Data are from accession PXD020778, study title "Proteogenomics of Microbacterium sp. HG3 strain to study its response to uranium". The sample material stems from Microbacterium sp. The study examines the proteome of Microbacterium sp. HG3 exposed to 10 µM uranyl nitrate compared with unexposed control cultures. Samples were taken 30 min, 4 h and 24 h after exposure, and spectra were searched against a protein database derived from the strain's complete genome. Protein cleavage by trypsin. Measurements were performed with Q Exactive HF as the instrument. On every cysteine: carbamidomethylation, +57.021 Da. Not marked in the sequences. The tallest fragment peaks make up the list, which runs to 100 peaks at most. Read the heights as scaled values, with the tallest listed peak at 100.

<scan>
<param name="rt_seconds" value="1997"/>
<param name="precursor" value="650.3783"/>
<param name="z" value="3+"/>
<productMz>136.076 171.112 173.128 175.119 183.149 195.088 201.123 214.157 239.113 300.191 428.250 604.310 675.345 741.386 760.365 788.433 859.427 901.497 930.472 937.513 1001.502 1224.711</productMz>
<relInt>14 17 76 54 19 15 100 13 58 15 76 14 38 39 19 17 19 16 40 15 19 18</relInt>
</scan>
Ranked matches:
1) THTTGKVPLLLIAGEKDR 90%
Mods: none; Chemical formula: C86H149N25O26; Error: +1.3 ppm; Explained intensity: 30%; Bonds covered: 7 of 17; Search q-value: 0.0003; Residues whose order the peaks leave open: T1-H2, T3-V7, P8-L10, G14-D17
Fragment assignments: 239.113 [b2+]; 175.119 [y1+]; 675.345 [y6+]; 1224.711 [y11+]; 788.433 [y7+]; 901.497 [y8+]; 604.310 [y5+]
Probably co-isolated: SLVAAVM[Oxidation]ANPPSK [z=2] - 201.123 [b2+]; 300.191 [b3+]; 428.250 [y4+]; 760.365 [y7+]; 930.472 [y9+]; 1001.502 [y10+]